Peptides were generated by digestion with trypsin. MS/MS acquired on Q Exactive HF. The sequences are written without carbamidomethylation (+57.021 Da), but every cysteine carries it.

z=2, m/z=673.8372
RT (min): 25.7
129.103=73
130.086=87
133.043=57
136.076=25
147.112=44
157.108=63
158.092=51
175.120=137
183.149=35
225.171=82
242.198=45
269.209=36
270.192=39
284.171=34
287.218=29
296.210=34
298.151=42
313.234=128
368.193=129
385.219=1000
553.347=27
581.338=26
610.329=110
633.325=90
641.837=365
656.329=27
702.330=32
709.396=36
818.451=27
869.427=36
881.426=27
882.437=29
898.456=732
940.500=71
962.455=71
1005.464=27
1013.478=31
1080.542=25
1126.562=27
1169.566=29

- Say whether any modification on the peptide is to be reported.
  Yes. Mods: oxidation on M11.

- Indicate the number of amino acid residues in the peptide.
  Residues: 12.

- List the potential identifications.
  RIDPVGACVGM(+15.99)R, probability 0.99

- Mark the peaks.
  133.043 immonium C(cam) | 157.108 y1-H2O+ | 158.092 y1-NH3+ | 175.120 y1+ | 242.198 a2+ | 270.192 b2+ | 368.193 b3-NH3+ | 385.219 b3+ | 553.347 a5+ | 581.338 b5+ | 641.837 prec-CH4SO++ | 702.330 y7-CH4SO+ | 709.396 b7+ | 869.427 b8+ | 898.456 y9-CH4SO+ | 962.455 y9+ | 1013.478 y10-CH4SO+ | 1126.562 y11-CH4SO+